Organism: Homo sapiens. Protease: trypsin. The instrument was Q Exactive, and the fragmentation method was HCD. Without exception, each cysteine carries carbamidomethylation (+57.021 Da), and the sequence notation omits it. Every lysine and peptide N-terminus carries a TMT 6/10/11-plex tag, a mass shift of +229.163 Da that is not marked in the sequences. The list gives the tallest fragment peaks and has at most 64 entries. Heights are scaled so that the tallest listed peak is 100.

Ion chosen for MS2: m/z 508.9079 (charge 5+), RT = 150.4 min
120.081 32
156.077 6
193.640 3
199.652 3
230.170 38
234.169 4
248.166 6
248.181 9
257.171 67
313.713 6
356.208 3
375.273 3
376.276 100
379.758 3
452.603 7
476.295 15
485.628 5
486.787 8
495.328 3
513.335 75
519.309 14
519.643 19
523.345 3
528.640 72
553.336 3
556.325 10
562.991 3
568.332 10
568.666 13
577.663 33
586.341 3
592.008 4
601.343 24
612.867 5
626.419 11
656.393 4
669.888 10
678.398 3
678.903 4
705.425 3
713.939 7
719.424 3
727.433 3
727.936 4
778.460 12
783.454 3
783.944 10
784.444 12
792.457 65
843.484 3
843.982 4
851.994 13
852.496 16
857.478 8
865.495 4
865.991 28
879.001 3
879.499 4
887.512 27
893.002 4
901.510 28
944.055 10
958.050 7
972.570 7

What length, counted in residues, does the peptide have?
Residues: 18.

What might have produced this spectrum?
RVTSIADRLNVEFALIHK
How sure: 99%

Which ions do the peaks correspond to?
376.276 -> y1+; 513.335 -> y2+; 257.171 -> y2++; 626.419 -> y3+; 313.713 -> y3++; 193.640 -> b1++; 972.570 -> b7+; 486.787 -> b7++; 678.398 -> b10++; 452.603 -> b10+++; 727.936 -> b11++; 485.628 -> b11+++; 792.457 -> b12++; 528.640 -> b12+++; 865.991 -> b13++; 577.663 -> b13+++; 901.510 -> b14++; 601.343 -> b14+++; 958.050 -> b15++; 234.169 -> b2-H2O++; 656.393 -> b4-NH3+; 556.325 -> b8-NH3++; 612.867 -> b9-NH3++; 669.888 -> b10-NH3++; 719.424 -> b11-NH3++; 783.454 -> b12-H2O++; 783.944 -> b12-NH3++; 857.478 -> b13-NH3++; 893.002 -> b14-NH3++; 120.081 -> immonium F; 230.170 -> cleaved tag; 678.903 -> b10++ M+1; 784.444 -> b12-NH3++ M+1

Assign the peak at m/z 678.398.
The peak at m/z 678.398 is b10++: the first 10 residues (RVTSIADRLN), charge 2+.

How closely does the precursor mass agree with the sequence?
The error is +1.1 ppm relative to the theoretical m/z of 508.9074.